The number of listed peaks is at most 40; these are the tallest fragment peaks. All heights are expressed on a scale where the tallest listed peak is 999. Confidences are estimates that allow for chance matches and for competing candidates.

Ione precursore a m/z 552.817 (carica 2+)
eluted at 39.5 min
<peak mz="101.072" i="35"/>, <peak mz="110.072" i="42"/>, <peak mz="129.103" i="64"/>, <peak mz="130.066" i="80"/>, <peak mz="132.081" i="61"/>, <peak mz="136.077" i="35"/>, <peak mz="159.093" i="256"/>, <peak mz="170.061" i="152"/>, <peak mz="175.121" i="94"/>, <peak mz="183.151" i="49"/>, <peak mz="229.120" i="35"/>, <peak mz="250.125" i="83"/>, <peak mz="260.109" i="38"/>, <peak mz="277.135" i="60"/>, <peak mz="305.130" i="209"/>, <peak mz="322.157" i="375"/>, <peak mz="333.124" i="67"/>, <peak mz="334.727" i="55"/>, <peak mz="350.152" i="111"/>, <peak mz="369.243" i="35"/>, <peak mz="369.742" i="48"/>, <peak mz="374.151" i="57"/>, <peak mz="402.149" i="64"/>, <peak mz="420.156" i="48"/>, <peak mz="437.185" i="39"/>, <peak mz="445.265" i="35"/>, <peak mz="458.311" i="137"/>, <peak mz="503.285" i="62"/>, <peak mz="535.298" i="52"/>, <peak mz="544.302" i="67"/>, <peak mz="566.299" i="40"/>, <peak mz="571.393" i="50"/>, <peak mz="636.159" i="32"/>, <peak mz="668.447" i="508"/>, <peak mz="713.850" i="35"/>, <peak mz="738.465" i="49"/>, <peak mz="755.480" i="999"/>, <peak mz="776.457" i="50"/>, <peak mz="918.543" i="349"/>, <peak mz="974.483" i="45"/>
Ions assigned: 175.12 = y1 +R, 458.31 = y4 +GLI, 571.39 = y5 +L, 668.45 = y6 +P, 334.73 = y6^2, 755.48 = y7 +S, 918.54 = y8 +Y, 350.15 = b2 +WY, 437.19 = b3 +S, 369.24 = y7-18^2, 322.16 = a2, 544.30 = prec-17^2, 136.08 = immonium Y, 159.09 = immonium W
Leading candidate: WYSPLGLIR
Match confidence: 99%
PTMs: none
Formula: C54H81N13O12
Explained intensity: 66%
Bonds covered: 6 of 8
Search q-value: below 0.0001
From protein: Outer membrane protein assembly factor BamA (bamA, A0A4P6HHS7)
Precursor neutral mass: 1103.619 Da
Residues the ladder does not order: G6-I8

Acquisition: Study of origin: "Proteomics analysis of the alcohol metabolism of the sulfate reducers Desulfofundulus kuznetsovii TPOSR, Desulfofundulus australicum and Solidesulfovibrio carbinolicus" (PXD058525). The sample: material: cells; genotype: wild type; treatment: electron donor: methanol; dose: 20 mM; medium: sulfate basal medium with cobalt and vitamin B12; time: mid-exponential phase. For digestion, trypsin was used. MS2 spectra: HCD, acquired on Orbitrap Exploris 480.